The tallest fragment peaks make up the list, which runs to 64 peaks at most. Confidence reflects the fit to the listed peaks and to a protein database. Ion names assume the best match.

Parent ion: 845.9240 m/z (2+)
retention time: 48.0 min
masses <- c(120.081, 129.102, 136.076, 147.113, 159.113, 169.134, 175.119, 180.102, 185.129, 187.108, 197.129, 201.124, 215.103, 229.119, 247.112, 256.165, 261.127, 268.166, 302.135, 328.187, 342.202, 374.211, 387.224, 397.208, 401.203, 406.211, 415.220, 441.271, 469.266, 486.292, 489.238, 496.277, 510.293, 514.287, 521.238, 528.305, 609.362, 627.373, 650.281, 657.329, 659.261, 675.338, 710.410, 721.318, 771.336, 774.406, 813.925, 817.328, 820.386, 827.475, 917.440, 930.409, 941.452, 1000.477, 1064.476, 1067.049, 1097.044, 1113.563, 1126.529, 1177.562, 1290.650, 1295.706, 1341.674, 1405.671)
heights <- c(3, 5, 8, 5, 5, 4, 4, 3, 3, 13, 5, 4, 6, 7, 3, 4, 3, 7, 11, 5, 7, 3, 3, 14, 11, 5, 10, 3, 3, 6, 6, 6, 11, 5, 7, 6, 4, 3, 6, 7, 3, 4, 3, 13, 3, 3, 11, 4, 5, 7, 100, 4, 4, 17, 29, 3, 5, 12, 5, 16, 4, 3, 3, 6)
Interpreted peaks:
147.11: y1+ +K
406.21: y3+ +C(+57.02)V
521.24: y4+ +D
650.28: y5+ +E
721.32: y6+ +A
820.39: y7+ +V
917.44: y8+ +P
1064.48: y9+ +M(+15.99)
1177.56: y10+ +L
1290.65: y11+ +L
1405.67: y12+ +D
187.11: b2+ +VS
401.20: b4+ +VD
514.29: b5+ +L
627.37: b6+ +L
774.41: b7+ +M(+15.99)
129.10: y1-H2O+
1000.48: y9-CH4SO+
1113.56: y10-CH4SO+
1341.67: y12-CH4SO+
268.17: b3-H2O+
496.28: b5-H2O+
609.36: b6-H2O+
710.41: b7-CH4SO+
159.11: a2+
486.29: a5+
813.93: prec-CH4SO++
169.13: internal-PV-CO
197.13: internal-PV
201.12: internal-DL-CO
215.10: internal-VD
229.12: internal-DL
261.13: internal-LM(+15.99)
302.14: internal-SVD
328.19: internal-VDL
342.20: internal-DLL
374.21: internal-LLM(+15.99)
397.21: internal-PVAE
415.22: internal-SVDL
441.27: internal-VDLL
489.24: internal-DLLM(+15.99)
Call: VSVDLLM(+15.99)PVAEDC(+57.02)VK
Reliability: 0.99
Modifications: oxidation on M7 and carbamidomethylation on C13
Calculated mass: 1689.8317 Da
Share of listed intensity explained: 79%
Cleavages seen: 12 of 14
Protein match: Delta-aminolevulinic acid dehydratase (hemB, Q0K650)
Taxon: Cupriavidus necator

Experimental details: Sample: Cupriavidus necator H16. Recorded for this sample: strain: H16 (DSM 428); genome: GCA_000009285.2; material: whole cells; setting: chemostat steady state; medium: minimal medium, ammonium limitation (fructose carbon source); dilution rate: 0.25 per hour. The proteins had been digested by trypsin. Fragment spectra were generated by HCD and measured on Q Exactive HF.